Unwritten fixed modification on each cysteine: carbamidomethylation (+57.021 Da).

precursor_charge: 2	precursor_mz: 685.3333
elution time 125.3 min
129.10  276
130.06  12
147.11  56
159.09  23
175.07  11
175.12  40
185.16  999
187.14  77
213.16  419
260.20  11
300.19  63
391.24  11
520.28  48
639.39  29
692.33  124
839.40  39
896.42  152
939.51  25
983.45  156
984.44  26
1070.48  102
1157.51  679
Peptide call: LVSSSGFGDEMIK, 99%
Mods: none; Calculated monoisotopic mass: 1368.6595 Da; Mass error: -5.4 ppm; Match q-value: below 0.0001; Protein: Isocitrate dehydrogenase [NADP] (icd, Q88FS2); Location: 404-416; Neutral mass: 1368.652 Da; Order taken from the database: L1-V2, G8-D9
Explained peaks:
y1-18 129.10
y1 147.11
SS internal 175.07
a2 185.16
b2 213.16
y2 260.20
b3 300.19
y3 391.24
y4 520.28
y6 692.33
y7 839.40
y8 896.42
y9 983.45
y10 1070.48
y11 1157.51

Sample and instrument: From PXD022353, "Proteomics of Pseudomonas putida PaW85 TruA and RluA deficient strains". organism=Pseudomonas putida KT2440. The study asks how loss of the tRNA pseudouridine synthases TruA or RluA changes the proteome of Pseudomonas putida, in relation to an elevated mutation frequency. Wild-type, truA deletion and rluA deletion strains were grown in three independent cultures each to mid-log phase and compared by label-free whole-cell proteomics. Sample conditions: strain: PaW85 (KT2440 isogenic); material: whole cells; genotype: wild type; medium: M9 glucose + casamino acids; time: mid-log phase. Protease: trypsin. Data acquired on LTQ Orbitrap XL.